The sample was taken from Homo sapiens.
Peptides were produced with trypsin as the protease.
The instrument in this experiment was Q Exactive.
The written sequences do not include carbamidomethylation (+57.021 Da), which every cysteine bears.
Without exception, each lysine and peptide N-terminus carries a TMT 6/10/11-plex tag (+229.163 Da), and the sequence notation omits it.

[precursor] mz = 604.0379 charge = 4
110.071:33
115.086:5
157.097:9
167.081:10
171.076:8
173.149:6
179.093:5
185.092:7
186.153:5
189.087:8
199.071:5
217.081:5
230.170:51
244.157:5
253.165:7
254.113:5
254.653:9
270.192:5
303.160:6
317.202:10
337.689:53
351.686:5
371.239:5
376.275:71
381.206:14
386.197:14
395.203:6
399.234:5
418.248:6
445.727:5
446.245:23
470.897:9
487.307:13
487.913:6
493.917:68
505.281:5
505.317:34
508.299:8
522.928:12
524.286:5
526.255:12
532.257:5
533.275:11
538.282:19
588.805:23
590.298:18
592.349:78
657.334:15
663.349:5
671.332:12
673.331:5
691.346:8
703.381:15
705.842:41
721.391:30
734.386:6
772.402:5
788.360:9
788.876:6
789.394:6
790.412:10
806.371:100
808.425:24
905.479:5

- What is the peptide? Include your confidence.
  SESGTDLREHS[+79.9663]PSESEK
Estimated probability: 0.99
Not ruled out: none close

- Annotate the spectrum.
  110.071,immonium H
157.097,internal-PS-CO
167.081,internal-PS-H2O
185.092,internal-PS
189.087,internal-ES-CO
199.071,internal-ES-H2O
217.081,internal-ES
230.170,tag ion
244.157,y_2-H2O++
253.165,y_2++
270.192,internal-LR
317.202,b_1
376.275,y_1
399.234,internal-LRE
418.248,a_2
446.245,b_2
487.307,y_2-H2O
505.281,a_3
505.317,y_2
533.275,b_3
538.282,b_8++
590.298,b_4
592.349,y_3
663.349,a_5
671.332,b_10++
673.331,b_5-H2O
691.346,b_5
703.381,y_4-H2O
705.842,b_11-H3PO4++
721.391,y_4
788.360,b_6-H2O
790.412,y_5-H2O
806.371,b_6
808.425,y_5
905.479,y_6

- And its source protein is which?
  Transcriptional repressor NF-X1 (NFX1, Q12986), residues 140 to 156.

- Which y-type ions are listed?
  y1, y2, y3, y4, y5 and y6.

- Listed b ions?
  b1, b2, b3, b4, b5, b6, b8 and b10.

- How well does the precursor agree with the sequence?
  Error in ppm: +0.5 (calculated m/z 604.0376).